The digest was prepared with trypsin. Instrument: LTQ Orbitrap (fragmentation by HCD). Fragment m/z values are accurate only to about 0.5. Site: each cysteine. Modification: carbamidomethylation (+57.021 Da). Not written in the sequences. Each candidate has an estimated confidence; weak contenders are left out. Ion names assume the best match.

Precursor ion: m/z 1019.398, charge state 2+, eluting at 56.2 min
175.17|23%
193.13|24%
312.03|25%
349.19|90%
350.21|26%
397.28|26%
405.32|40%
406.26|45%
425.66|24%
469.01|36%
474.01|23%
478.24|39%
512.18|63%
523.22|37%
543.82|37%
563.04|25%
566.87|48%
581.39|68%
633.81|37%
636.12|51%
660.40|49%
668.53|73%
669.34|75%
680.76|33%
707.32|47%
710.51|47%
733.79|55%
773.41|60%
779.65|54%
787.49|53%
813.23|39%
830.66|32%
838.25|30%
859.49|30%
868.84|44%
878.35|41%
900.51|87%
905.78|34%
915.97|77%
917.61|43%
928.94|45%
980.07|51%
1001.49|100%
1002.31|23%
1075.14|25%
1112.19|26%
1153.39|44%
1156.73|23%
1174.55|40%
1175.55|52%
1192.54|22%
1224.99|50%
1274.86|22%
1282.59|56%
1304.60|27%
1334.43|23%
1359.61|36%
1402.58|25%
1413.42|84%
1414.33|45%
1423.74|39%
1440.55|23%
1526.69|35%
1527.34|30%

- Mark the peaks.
  175.17 y1, 581.39 y5, 878.35 y7, 1153.39 y9, 1282.59 y10, 1413.42 y11, 707.32 y11 2+, 1526.69 y12, 349.19 b3, 512.18 b4, 1440.55 b11-NH3, 193.13 a2, 350.21 b3 isotope, 1414.33 y11 isotope

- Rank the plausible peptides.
  - GYQYLMECDCHGGEYR 0.99

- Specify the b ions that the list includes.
  b3 and b4.

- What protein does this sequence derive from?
  Crystallin, beta A1b (cryba1b, Q6DGY4), residues 161 to 176.